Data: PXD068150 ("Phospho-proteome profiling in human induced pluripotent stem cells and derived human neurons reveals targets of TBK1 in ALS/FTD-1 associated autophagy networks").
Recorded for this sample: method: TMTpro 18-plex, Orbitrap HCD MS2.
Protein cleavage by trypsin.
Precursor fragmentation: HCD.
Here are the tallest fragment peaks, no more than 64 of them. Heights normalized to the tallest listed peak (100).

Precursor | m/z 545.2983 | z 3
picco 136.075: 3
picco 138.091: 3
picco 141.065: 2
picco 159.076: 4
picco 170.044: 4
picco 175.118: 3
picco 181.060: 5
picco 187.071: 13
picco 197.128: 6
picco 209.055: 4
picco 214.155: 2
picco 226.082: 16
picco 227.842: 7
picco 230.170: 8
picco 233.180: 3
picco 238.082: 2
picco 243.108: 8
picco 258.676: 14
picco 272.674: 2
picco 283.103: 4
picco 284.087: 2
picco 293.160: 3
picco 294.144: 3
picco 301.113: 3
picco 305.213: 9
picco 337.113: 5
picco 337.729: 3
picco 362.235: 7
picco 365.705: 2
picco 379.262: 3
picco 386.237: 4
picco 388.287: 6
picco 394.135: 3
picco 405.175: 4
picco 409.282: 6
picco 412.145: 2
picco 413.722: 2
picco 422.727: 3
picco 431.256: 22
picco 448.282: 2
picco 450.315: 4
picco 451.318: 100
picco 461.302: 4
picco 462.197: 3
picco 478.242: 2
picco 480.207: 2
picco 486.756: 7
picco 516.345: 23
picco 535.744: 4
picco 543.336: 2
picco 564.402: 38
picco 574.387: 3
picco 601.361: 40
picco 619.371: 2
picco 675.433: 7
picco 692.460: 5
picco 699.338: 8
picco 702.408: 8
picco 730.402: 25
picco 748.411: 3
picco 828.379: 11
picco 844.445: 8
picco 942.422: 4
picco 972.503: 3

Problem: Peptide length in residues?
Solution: A total of 9 residues.

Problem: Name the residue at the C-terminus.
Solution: Lysine, K.

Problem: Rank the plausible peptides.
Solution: (tmtpro)-GS(ph)IGENQIK(tmtpro) [almost certain, 99%]

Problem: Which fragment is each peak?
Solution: internal-GE-CO = 159.076 | internal-GE = 187.071 | internal-NQ = 243.108 | internal-GEN-H2O = 283.103 | internal-GEN = 301.113 | intact tag = 305.213 | b(1) = 362.235 | b(2)-H3PO4 = 431.256 | y(1) = 451.318 | y(2) = 564.402 | b(4)-H3PO4 = 601.361 | y(3)-NH3 = 675.433 | y(3) = 692.460 | b(4) = 699.338 | b(5)-H3PO4 = 730.402 | b(5) = 828.379 | b(6)-H3PO4 = 844.445 | b(6) = 942.422 | b(7)-H3PO4 = 972.503

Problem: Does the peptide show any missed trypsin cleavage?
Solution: None.